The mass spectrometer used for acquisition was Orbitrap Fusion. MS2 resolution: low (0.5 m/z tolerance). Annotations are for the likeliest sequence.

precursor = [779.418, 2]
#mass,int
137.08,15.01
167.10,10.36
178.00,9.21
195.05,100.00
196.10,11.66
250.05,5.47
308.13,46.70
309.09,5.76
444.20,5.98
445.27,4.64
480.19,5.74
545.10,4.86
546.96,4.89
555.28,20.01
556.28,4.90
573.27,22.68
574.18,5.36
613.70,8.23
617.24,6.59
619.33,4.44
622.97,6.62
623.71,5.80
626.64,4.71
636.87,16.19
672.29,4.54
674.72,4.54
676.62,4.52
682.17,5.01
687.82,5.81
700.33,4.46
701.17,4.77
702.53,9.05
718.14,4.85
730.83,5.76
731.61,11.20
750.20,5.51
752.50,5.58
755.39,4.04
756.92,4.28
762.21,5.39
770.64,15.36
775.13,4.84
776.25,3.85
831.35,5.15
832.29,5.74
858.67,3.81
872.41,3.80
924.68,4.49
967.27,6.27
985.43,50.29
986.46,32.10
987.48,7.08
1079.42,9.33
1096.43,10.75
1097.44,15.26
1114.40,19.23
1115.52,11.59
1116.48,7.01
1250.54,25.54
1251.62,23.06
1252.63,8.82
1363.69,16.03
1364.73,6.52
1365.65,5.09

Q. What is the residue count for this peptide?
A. It has 14 residues.

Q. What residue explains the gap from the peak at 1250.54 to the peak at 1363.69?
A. The separation is 113.15, consistent with leucine or isoleucine (L/I) at residue mass 113.08.

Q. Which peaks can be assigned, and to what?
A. y1-H2O (137.08), a2 (167.10), b2-NH3 (178.00), b2 (195.05), b3 (308.13), b4 (444.20), y4 (480.19), b5-H2O (555.28), b5 (573.27), b5 M+1 (574.18), y5 (617.24), b12^2 (636.87), y6-H2O (700.33), b13^2 (702.53), a7 (755.39), precursor-H2O^2 (770.64), y9 (985.43), y9 M+1 (986.46), y10-H2O (1096.43), y10-NH3 (1097.44), y10 (1114.40), y10 M+1 (1115.52), y11 (1250.54), y11 M+1 (1251.62), y12 (1363.69), y12 M+1 (1364.73)

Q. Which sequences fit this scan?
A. GHIK(+8.01)EPLGTHGHMK(+8.01) (0.99)

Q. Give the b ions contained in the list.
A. b2, b3, b4, b5, b12 and b13.

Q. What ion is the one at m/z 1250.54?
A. Peak at m/z 1250.54, assigned y11: the last 11 residues (KEPLGTHGHMK), charge 1+.

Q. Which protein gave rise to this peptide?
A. Pre-rRNA-processing protein TSR1 homolog (TSR1, Q2NL82), residues 739 to 752.